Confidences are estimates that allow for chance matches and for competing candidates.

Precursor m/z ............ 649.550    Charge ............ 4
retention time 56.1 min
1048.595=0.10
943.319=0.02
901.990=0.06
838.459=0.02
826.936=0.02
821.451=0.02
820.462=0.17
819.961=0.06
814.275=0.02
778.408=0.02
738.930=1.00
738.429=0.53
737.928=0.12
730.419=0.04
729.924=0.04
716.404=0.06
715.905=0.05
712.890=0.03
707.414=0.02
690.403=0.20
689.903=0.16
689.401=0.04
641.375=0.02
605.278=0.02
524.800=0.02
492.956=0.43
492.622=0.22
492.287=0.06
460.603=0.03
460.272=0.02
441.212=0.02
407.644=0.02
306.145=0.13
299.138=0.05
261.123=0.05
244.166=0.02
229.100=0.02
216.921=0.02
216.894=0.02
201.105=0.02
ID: NGHNEM(ox)DEPMFTQPLMYKQIR [90%]
Formula: C111H171N31O35S3
Theoretical neutral mass: 2594.1716 Da
Explained intensity: 7%
Bond coverage: 7 of 20
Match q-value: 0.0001
Protein match: 2-oxoglutarate dehydrogenase complex component E1 (Ogdh, Q60597)
Location: 511-531
Stretches of unproven order: N1-D7, F11-Q13, P14-L15, Y17-R21
Annotated peaks: b7^2+ (407.64), y8^2+ (524.80), y5 (707.41), y11^2+ (712.89), y12^2+ (778.41), b7 (814.28), y13^2+ (826.94), y6 (838.46), b8 (943.32), y8 (1048.60)

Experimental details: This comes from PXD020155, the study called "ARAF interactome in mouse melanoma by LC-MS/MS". Organism: Mus musculus. Recorded for this sample: strain: NRAS-mutated mouse melanoma cells; material: cultured melanoma cells; medium: HAM F-12 with 10% fetal bovine serum; extract: anti-ARAF immunoprecipitation, on-bead tryptic digest. For digestion, trypsin was used. Fragmentation was carried out by HCD, with Q Exactive HF-X as the instrument.